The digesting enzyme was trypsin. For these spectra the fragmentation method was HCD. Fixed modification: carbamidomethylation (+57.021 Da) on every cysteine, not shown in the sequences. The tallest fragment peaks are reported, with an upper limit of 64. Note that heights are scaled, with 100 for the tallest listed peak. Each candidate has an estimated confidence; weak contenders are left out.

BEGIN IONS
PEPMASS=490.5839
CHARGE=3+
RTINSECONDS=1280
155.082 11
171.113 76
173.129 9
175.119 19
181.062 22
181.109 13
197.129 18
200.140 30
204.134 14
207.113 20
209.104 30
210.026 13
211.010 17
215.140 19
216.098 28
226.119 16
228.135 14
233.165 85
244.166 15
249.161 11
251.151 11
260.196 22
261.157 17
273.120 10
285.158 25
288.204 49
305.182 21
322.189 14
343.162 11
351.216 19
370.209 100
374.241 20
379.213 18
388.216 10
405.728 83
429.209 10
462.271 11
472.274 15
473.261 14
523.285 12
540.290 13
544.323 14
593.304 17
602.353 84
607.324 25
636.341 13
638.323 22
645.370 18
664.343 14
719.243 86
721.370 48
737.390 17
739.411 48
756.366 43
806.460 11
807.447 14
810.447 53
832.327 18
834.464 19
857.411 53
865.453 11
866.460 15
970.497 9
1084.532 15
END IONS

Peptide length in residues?
Residue count: 13.

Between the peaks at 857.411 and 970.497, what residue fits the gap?
Spacing 113.086 -> leucine or isoleucine (L/I), residue mass 113.084.

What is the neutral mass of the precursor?
A neutral mass of 1468.730 Da follows from (m/z − 1.00728) × 3.

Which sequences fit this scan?
SQGINLTSEHDIR
Confidence: 99%
Not ruled out: nothing close

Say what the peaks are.
y1 (175.12) | y2 (288.20) | y4 (540.29) | y6 (756.37) | y7 (857.41) | y7 2+ (429.21) | y8 (970.50) | y9 (1084.53) | b2 (216.10) | b3 (273.12)

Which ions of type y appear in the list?
y1, y2, y4, y6, y7, y8 and y9.

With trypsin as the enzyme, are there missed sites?
No site was missed.

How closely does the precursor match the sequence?
Theory gives m/z 490.5829; the error is then +1.9 ppm.